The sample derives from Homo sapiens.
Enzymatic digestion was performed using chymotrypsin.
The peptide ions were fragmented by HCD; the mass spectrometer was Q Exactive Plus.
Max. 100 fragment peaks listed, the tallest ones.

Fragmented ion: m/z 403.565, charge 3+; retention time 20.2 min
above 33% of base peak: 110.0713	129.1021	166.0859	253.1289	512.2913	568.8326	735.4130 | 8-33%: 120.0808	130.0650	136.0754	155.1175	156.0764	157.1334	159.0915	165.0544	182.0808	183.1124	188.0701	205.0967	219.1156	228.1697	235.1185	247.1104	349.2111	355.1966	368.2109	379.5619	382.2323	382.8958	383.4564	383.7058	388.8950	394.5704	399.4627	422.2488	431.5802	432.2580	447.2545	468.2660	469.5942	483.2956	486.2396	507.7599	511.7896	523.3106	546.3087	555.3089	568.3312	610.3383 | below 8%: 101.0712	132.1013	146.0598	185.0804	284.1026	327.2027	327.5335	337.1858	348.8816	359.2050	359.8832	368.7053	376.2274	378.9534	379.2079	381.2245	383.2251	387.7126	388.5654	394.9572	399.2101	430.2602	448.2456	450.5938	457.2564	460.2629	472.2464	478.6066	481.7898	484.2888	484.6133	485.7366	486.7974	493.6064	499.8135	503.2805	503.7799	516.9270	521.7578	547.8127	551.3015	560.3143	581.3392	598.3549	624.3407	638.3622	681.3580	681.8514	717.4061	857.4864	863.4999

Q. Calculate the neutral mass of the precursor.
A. 1207.673 Da; that is (m/z − 1.00728) times 3.

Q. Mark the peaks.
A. y(1) +H at 156.0764, y(2) +P at 253.1289, y(3) +K at 381.2245, y(5) +SI at 581.3392, y(6) +G at 638.3622, y(7) +P at 735.4130, y(7)²⁺ at 368.2109, y(8) +K at 863.4999, y(8)²⁺ at 432.2580, y(9)²⁺ +V at 481.7898, y(10)²⁺ +M(ox) at 555.3089, b(2) +VM(ox) at 247.1104, y(2)-H2O at 235.1185, y(7)-H2O at 717.4061, y(7)-H2O²⁺ at 359.2050, y(10)-CH4SO²⁺ at 523.3106, y(10)-H2O²⁺ at 546.3087, b(2)-CH4SO at 183.1124, b(6)-H2O at 610.3383, a(2) at 219.1156, parent-CH4SO³⁺ at 382.2323, internal PGSI at 355.1966, Imm-H at 110.0713

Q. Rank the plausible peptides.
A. VM(ox)VKPGSIKPH
Confidence: 99%

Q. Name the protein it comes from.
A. Elongation factor Tu, mitochondrial (TUFM, P49411), residues 342 to 352.